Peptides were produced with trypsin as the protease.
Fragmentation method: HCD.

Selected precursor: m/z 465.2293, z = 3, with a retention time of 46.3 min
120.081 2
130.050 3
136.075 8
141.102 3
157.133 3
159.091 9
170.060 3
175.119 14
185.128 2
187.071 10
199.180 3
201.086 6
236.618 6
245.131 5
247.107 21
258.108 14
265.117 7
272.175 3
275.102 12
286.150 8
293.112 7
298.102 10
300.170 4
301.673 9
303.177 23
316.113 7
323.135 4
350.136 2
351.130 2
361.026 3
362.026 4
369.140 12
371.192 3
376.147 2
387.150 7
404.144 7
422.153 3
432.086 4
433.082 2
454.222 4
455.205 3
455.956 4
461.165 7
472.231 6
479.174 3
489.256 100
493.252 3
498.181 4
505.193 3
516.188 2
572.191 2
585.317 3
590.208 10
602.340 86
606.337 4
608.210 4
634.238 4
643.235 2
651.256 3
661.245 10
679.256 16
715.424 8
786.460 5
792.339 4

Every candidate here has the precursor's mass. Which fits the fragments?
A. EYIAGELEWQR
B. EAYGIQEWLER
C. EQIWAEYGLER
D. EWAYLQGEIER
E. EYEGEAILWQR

E. Ion types: b and y; matched: 5 for A, 2 for B, 3 for C, 1 for D and 13 for E.

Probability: 99%
Fragment assignments: 175.119 is y1 +R | 303.177 is y2 +Q | 489.256 is y3 +W | 245.131 is y3(2+) | 602.340 is y4 +L | 301.673 is y4(2+) | 715.424 is y5 +I | 786.460 is y6 +A | 293.112 is b2 +EY | 422.153 is b3 +E | 479.174 is b4 +G | 679.256 is b6 +EA | 792.339 is b7 +I | 286.150 is y2-NH3 | 472.231 is y3-NH3 | 236.618 is y3-NH3(2+) | 585.317 is y4-NH3 | 275.102 is b2-H2O | 404.144 is b3-H2O | 461.165 is b4-H2O | 590.208 is b5-H2O | 661.245 is b6-H2O | 265.117 is a2 | 651.256 is a6 | 157.133 is int AI-CO | 185.128 is int AI | 187.071 is int EG | 201.086 is int EA | 258.108 is int GEA | 272.175 is int LW-CO | 298.102 is int EGE-H2O | 300.170 is int LW | 316.113 is int EGE | 350.136 is int YEG | 371.192 is int GEAI | 387.150 is int EGEA | 136.075 is imm. Y | 159.091 is imm. W